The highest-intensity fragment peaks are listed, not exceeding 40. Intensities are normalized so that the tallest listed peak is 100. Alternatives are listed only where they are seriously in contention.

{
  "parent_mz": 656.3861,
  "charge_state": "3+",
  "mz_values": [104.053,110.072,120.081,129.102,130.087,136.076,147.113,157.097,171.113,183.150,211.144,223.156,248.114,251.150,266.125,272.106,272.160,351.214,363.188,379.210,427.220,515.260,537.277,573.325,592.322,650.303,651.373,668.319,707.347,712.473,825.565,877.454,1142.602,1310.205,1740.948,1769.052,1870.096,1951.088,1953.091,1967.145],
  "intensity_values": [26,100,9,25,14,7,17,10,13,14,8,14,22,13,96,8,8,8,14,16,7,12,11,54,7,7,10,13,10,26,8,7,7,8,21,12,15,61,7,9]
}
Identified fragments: 712.47: y6 | 825.57: y7 | 1769.05: y16 | 1870.10: y17 | 515.26: b10^2 | 1142.60: b11 | 171.11: a2 | 1967.15: p | 110.07: immonium H
Top candidate: PTADSLHIGHLLPILTLR, about even
Observed mass: 1966.136 Da

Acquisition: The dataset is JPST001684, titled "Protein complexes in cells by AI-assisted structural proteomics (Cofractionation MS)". The sample was obtained from Bacillus subtilis subsp. subtilis str. 168. Experimental condition: strain: 168. The proteins underwent trypsin digestion. Spectra were acquired on Q Exactive.